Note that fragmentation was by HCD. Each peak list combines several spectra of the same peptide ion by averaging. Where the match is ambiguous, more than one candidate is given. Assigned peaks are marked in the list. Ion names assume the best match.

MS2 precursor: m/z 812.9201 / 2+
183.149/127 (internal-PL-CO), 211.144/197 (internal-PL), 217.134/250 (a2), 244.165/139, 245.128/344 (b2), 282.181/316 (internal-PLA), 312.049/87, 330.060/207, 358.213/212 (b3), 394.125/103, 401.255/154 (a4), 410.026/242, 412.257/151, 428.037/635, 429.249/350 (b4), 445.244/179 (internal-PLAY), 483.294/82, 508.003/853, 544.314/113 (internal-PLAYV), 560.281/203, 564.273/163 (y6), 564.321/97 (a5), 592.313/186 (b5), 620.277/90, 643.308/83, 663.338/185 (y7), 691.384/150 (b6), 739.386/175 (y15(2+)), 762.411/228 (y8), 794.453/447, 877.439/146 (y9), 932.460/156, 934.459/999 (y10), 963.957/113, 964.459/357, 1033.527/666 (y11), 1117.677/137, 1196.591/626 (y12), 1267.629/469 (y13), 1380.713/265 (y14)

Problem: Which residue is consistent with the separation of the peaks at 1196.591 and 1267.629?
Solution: Between the peaks lies a gap of 71.038, matching alanine (A), for which the residue mass is 71.037.

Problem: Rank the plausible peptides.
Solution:
1. FPLAYVGDVVGTGSSR (confidence 99%)

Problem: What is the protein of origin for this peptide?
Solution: Aconitate hydratase B (acnB, P36683), residues 231 to 246.

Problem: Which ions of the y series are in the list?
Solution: y6, y7, y8, y9, y10, y11, y12, y13, y14 and y15.

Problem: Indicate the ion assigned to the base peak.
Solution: The ion y10 gives the peak at m/z 934.459; it corresponds to the last 10 residues (GDVVGTGSSR), charge 1+.